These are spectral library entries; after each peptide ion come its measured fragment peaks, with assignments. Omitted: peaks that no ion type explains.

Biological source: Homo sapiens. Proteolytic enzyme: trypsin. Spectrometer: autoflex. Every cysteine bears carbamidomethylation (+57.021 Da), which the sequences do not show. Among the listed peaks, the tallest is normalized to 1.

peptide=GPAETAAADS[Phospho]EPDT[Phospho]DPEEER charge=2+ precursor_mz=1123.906
mass=226.120, height=0.16 b3
mass=428.212, height=0.09 a5
mass=456.212, height=0.11 b5
mass=527.247, height=0.11 b6
mass=562.253, height=0.14 y4
mass=580.272, height=0.07 b7-H2O
mass=598.278, height=0.10 b7
mass=659.296, height=0.26 y5
mass=669.322, height=0.08 b8
mass=774.321, height=0.31 y6
mass=784.349, height=0.36 b9
mass=962.370, height=0.12 y17-H3PO4 2+
mass=982.419, height=0.15 b11-H3PO4
mass=1046.885, height=0.06 y18 2+
mass=1074.908, height=0.46 precursor-H3PO4 2+
mass=1075.418, height=1.00 precursor-H3PO4 2+ iso1
mass=1150.405, height=0.10 y9-NH3
mass=1151.416, height=0.11 y9-NH3 iso1
mass=1167.435, height=0.11 y9
mass=1480.503, height=0.10 y12-H3PO4
Estimated confidence: near certain

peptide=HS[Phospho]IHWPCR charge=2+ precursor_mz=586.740
mass=305.064, height=0.03 b2
mass=378.169, height=0.02 y5 2+
mass=432.207, height=0.04 y3
mass=457.227, height=0.01 b4-H3PO4
mass=469.226, height=0.08 y7-H3PO4 2+
mass=537.753, height=1.00 precursor-H3PO4 2+
mass=618.275, height=0.06 y4
mass=643.315, height=0.04 b5-H3PO4
mass=713.295, height=0.03 a5
mass=741.287, height=0.03 b5
mass=755.340, height=0.11 y5
mass=868.423, height=0.04 y6
mass=937.452, height=0.05 y7-H3PO4
Estimated confidence: near certain